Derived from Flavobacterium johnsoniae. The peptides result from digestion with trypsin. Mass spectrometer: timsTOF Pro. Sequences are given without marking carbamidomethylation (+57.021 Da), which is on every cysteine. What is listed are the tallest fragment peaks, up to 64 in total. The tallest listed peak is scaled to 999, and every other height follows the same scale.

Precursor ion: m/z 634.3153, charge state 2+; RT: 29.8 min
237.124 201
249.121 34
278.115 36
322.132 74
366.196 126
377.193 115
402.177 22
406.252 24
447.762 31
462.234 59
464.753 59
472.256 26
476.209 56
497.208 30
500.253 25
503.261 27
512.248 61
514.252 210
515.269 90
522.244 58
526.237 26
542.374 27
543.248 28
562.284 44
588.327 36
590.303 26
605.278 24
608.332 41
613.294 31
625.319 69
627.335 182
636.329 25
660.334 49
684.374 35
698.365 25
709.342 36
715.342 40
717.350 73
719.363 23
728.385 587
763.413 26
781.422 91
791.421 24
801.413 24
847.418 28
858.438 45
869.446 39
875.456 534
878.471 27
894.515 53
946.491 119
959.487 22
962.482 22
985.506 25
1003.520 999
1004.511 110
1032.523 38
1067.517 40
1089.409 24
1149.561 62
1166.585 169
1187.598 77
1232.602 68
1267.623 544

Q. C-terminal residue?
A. Arginine, i.e. R.

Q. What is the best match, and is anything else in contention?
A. TYGAFTIHAMR
Probability: 0.99

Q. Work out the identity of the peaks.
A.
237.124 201 a2
249.121 34 FT internal
278.115 36 ?
322.132 74 ?
366.196 126 ?
377.193 115 y3
402.177 22 ?
406.252 24 ?
447.762 31 ?
462.234 59 ?
464.753 59 y8-H2O^2+
472.256 26 ?
476.209 56 ?
497.208 30 ?
500.253 25 ?
503.261 27 ?
512.248 61 ?
514.252 210 y4
515.269 90 ?
522.244 58 b5-H2O
526.237 26 ?
542.374 27 ?
543.248 28 ?
562.284 44 ?
588.327 36 ?
590.303 26 ?
605.278 24 ?
608.332 41 ?
613.294 31 ?
625.319 69 precursor-H2O^2+
627.335 182 y5
636.329 25 ?
660.334 49 ?
684.374 35 ?
698.365 25 ?
709.342 36 ?
715.342 40 ?
717.350 73 ?
719.363 23 ?
728.385 587 y6
763.413 26 ?
781.422 91 ?
791.421 24 ?
801.413 24 ?
847.418 28 ?
858.438 45 y7-NH3
869.446 39 ?
875.456 534 y7
878.471 27 ?
894.515 53 ?
946.491 119 y8
959.487 22 ?
962.482 22 b9
985.506 25 y9-H2O
1003.520 999 y9
1004.511 110 ?
1032.523 38 ?
1067.517 40 ?
1089.409 24 ?
1149.561 62 y10-NH3
1166.585 169 y10
1187.598 77 ?
1232.602 68 ?
1267.623 544 precursor

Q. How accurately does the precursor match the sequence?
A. Referenced to the computed m/z of 634.3162, the error is -1.5 ppm.

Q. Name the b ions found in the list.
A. b9.

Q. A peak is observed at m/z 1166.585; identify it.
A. What appears at m/z 1166.585 is y10, namely the last 10 residues (YGAFTIHAMR), charge 1+.

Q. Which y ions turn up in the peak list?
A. y3, y4, y5, y6, y7, y8, y9 and y10.